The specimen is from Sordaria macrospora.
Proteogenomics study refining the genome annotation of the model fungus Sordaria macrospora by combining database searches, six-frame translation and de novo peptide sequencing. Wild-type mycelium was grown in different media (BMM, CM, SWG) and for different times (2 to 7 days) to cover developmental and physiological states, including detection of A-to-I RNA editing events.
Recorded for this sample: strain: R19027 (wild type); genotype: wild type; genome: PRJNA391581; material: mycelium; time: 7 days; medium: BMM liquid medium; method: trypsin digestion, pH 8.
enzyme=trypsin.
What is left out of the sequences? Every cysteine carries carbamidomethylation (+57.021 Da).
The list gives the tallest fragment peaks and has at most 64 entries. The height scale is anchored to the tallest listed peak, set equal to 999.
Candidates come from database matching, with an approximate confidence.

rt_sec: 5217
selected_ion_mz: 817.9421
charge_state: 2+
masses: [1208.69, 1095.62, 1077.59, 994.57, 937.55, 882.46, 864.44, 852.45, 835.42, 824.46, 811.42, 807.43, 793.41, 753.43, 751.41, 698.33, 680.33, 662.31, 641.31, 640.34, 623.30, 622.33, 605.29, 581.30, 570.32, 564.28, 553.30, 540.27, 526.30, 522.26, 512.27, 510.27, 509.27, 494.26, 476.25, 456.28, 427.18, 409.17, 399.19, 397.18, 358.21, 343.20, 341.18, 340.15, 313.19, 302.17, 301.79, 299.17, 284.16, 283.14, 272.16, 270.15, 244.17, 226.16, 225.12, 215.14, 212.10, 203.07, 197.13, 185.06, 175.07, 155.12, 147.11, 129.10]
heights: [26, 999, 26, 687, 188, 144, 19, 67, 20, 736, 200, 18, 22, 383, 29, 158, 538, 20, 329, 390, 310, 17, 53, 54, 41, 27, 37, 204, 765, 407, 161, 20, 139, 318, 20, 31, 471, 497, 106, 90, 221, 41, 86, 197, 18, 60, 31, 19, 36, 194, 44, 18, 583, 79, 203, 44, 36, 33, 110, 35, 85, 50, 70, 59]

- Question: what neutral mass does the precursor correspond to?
  Subtract 1.00728 from the m/z and multiply the result by 2: 1633.870 Da.

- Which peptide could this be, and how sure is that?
  * (pyro)-QIDSITGLALNPANPK (prob. 99%)

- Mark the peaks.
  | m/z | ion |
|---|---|
| 1095.62 | y11 |
| 526.30 | y5 |
| 824.46 | y8 |
| 994.57 | y10 |
| 244.17 | y2 |
| 680.33 | b7-H2O |
| 409.17 | b4-H2O |
| 427.18 | b4 |
| 522.26 | b5-H2O |
| 640.34 | y6 |
| 753.43 | y7 |
| 641.31 | b6 |
| 623.30 | b6-H2O |
| 358.21 | y3 |
| 540.27 | b5 |
| 225.12 | b2 |
| 811.42 | b8 |
| 340.15 | b3 |
| 283.14 | internal NPA |
| 937.55 | y9 |
| 512.27 | a5 |
| 698.33 | b7 |
| 882.46 | b9 |
| 509.27 | y5-NH3 |
| 197.13 | a2 |
| 399.19 | a4 |
| 397.18 | internal NPAN |
| 341.18 | y3-NH3 |
| 175.07 | internal DS-CO |
| 226.16 | y2-H2O |
| 147.11 | y1 |
| 302.17 | internal SIT |
| 129.10 | y1-H2O |
| 215.14 | internal IT |
| 272.16 | internal ITG |
| 343.20 | internal TGLA |
| 284.16 | internal SIT-H2O |
| 212.10 | internal NP |
| 185.06 | internal DS-H2O |
| 203.07 | internal DS |
| 1208.69 | y12 |
| 793.41 | b8-H2O |
| 299.17 | internal ALN |
| 807.43 | y8-NH3 |